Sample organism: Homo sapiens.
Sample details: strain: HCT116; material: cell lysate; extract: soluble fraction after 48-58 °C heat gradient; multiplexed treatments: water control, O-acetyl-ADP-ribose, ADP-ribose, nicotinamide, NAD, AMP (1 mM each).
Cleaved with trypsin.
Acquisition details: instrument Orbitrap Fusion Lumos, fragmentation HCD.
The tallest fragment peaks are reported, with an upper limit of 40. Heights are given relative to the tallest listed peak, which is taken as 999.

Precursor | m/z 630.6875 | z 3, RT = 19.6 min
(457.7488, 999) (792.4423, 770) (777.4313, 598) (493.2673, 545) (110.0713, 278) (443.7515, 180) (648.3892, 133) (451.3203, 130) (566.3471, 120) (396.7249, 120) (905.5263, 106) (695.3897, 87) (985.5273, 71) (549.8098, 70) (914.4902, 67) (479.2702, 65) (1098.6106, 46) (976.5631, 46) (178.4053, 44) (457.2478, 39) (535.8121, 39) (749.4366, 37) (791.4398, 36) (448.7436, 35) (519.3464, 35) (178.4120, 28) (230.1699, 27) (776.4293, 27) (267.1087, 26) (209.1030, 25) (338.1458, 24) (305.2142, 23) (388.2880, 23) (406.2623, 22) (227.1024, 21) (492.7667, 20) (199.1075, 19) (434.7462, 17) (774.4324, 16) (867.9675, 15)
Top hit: (tmtpro)-TLEEHALPEDK(tmtpro), probability 99%
Elemental formula: C71[13C]14H138N16[15N]4O27
Matched intensity: 89%
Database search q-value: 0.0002
Source protein: Pseudouridylate synthase TRUB1 (TRUB1, Q8WWH5)
Residues: 284-294
Taxon: Homo sapiens
Specificity: one end was not made by the enzyme
Order not shown by the fragments: none
Labelled peaks:
mz,ion
110.0713,immonium H
199.1075,int(PE-CO)
209.1030,int(HA)
227.1024,int(PE)
267.1087,int(EH)
305.2142,whole tag
338.1458,int(EHA)
396.7249,y4++
406.2623,b1+
448.7436,b5-H2O++
451.3203,y1+
457.7488,b5++
493.2673,b6++
519.3464,b2+
549.8098,b7++
566.3471,y2+
648.3892,b3+
695.3897,y3+
749.4366,a4+
774.4324,y4-H2O+
777.4313,b4+
792.4423,y4+
905.5263,y5+
914.4902,b5+
976.5631,y6+
985.5273,b6+
1098.6106,b7+